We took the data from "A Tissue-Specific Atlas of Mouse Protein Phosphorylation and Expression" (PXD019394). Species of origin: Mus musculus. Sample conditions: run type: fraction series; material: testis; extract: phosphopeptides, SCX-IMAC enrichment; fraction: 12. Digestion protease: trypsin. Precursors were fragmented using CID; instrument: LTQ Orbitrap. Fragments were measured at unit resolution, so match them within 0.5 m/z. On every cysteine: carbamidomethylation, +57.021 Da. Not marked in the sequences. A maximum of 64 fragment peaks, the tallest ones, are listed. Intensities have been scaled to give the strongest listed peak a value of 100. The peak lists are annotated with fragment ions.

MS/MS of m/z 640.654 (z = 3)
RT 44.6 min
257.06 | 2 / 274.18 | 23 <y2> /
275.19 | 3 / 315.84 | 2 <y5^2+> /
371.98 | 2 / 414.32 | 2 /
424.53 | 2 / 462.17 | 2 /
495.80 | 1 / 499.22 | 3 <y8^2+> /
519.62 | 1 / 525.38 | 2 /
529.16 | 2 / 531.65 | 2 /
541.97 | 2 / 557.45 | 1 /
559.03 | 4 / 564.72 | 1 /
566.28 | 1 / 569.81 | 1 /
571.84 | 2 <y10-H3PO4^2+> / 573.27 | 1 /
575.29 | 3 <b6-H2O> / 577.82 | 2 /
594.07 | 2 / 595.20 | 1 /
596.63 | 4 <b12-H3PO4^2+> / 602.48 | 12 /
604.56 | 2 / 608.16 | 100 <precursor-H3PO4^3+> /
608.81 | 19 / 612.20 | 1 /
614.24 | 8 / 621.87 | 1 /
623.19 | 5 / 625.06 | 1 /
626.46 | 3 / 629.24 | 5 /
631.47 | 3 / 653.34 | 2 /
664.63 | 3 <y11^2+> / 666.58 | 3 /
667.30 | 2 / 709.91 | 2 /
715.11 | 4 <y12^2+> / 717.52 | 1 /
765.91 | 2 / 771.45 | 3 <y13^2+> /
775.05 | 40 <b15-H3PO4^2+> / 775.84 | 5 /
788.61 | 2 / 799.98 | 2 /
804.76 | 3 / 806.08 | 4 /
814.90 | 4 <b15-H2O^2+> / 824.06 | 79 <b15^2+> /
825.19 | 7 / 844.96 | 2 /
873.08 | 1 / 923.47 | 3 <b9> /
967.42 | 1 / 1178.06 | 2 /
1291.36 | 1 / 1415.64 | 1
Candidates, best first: {"GSSFLTSKDS[Phospho]SLKLDVR": "uncertain, 50%", "GSSFLTSKDSS[Phospho]LKLDVR": "uncertain, 45%"}
Protein match: DmX-like protein 1 (Dmxl1, Q6PNC0)
Protein positions: 1894-1910
Taxon: Mus musculus